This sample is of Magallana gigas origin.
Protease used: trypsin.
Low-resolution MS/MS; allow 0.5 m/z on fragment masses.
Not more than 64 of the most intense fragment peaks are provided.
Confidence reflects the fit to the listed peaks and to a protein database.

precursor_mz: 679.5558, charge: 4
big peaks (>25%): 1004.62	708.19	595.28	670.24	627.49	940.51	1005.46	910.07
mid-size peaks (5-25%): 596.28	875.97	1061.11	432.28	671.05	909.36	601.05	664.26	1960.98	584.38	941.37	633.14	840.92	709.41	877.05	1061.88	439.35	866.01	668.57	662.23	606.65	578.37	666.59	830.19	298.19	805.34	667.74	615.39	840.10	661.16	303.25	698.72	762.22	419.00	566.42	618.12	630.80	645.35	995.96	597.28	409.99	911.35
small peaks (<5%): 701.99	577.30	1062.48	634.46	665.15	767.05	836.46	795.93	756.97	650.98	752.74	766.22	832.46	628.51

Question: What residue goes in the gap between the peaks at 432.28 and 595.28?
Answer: Gap: 163.00 | Match: tyrosine (Y) | Residue mass: 163.06

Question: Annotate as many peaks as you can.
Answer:
303.25 y2 +QR
432.28 y3 +E
595.28 y4 +Y
298.19 y4^2+
708.19 y5 +I
836.46 y6 +Q
419.00 y6^2+
615.39 b5
633.14 b10^2+
875.97 b14^2+
584.38 b14^3+
940.51 b15^2+ +E
627.49 b15^3+
1004.62 b16^2+ +Q
670.24 b16^3+
1061.11 b17^2+ +I
577.30 y4-18
767.05 b12-18^2+
596.28 y4 isotope

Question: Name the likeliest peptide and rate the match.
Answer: LDKEEYNDEEREEAEQIYEQR
How sure: 99%
Alternative assignments: none in contention

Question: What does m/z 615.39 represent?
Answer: m/z 615.39 is assigned as b5, that is, the first 5 residues (LDKEE), charge 1+.